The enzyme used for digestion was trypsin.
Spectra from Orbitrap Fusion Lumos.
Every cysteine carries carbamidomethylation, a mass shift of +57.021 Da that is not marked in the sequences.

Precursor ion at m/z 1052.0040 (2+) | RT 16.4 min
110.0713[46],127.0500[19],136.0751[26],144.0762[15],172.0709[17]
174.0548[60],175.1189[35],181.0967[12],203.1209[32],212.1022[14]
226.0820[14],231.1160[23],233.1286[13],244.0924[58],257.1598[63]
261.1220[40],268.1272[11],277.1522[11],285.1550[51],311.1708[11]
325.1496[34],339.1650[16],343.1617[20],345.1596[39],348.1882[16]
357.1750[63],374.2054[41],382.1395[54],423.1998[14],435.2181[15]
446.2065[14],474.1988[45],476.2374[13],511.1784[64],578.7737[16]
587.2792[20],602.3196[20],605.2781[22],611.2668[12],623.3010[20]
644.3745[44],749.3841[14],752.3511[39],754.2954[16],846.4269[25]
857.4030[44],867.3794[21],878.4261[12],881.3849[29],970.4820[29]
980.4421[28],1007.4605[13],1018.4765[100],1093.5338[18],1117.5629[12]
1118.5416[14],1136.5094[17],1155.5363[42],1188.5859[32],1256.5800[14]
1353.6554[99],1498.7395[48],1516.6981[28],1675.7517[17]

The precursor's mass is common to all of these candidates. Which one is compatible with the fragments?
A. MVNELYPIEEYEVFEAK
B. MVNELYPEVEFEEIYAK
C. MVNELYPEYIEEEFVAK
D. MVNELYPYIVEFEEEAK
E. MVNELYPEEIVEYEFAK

Option D. Matching the b and y ions to the spectrum gives 7 for A, 7 for B, 7 for C, 14 for D and 7 for E.

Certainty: 0.99
Peak labels: 136.0751 imm Y; 203.1209 a2; 231.1160 b2; 325.1496 internal-VNE-H2O; 339.1650 internal-NEL-H2O; 343.1617 internal-VNE; 345.1596 b3; 357.1750 internal-NEL; 374.2054 internal-LYP; 446.2065 a4; 474.1988 b4; 476.2374 y4; 587.2792 b5; 602.3196 internal-PYIVE; 605.2781 y5; 749.3841 internal-PYIVEF; 752.3511 y6; 881.3849 y7; 980.4421 y8; 1093.5338 y9; 1256.5800 y10; 1353.6554 y11; 1498.7395 b12; 1516.6981 y12